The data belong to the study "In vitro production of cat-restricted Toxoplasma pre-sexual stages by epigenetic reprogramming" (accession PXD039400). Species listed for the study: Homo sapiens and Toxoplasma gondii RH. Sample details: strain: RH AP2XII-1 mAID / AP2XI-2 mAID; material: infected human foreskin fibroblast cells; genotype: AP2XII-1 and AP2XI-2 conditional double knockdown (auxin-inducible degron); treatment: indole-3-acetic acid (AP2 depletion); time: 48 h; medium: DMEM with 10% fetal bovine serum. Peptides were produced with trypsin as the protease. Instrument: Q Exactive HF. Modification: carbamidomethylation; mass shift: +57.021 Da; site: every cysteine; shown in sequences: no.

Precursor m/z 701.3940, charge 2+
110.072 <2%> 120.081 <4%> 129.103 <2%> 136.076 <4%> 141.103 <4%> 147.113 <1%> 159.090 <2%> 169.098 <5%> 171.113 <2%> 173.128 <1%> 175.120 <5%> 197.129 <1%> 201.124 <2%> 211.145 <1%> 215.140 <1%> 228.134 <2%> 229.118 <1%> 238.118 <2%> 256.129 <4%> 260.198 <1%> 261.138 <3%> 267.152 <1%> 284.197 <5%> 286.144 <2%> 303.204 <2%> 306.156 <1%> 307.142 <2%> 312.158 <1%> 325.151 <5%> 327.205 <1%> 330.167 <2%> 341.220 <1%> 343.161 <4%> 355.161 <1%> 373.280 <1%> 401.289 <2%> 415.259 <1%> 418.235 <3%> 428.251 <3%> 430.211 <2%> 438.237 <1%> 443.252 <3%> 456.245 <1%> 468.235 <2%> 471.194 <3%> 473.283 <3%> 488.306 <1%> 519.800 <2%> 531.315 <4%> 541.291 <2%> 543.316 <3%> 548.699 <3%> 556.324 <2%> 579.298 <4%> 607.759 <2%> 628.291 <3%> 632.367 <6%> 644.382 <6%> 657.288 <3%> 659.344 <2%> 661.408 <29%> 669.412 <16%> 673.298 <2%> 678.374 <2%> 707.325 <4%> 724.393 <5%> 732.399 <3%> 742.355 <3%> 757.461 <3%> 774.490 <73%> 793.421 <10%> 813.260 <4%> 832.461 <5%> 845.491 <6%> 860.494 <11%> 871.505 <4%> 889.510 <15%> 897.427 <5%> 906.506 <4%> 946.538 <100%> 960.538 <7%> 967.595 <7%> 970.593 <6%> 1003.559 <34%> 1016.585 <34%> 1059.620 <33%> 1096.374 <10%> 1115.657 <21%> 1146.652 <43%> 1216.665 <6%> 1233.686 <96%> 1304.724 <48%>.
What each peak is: [(175.120, "y1+ +R"), (401.289, "y3+ +LL"), (661.408, "y5+ +PY"), (774.490, "y6+ +L"), (889.510, "y7+ +D"), (946.538, "y8+ +G"), (1059.620, "y9+ +L"), (1146.652, "y10+ +S"), (1233.686, "y11+ +S"), (1304.724, "y12+ +A"), (169.098, "b2+ +PA"), (256.129, "b3+ +S"), (343.161, "b4+ +S"), (456.245, "b5+ +L"), (628.291, "b7+ +GD"), (644.382, "y5-NH3+"), (757.461, "y6-NH3+"), (871.505, "y7-H2O+"), (1216.665, "y11-NH3+"), (238.118, "b3-H2O+"), (325.151, "b4-H2O+"), (438.237, "b5-H2O+"), (141.103, "a2+"), (228.134, "a3+"), (428.251, "a5+"), (171.113, "internal LG"), (173.128, "internal SL-CO"), (201.124, "internal SL"), (211.145, "internal LP"), (229.118, "internal DL"), (136.076, "Imm-Y")]
Shortlist:
1. PASSLGDLPYLLR: 99%
Modified residues: none | Elemental formula: C64H104N16O19 | Monoisotopic mass: 1400.7664 Da | Precursor mass error: +5.0 ppm | Matched intensity: 64% | Cleavages seen: 10 of 12 | Order not shown by the fragments: P9-Y10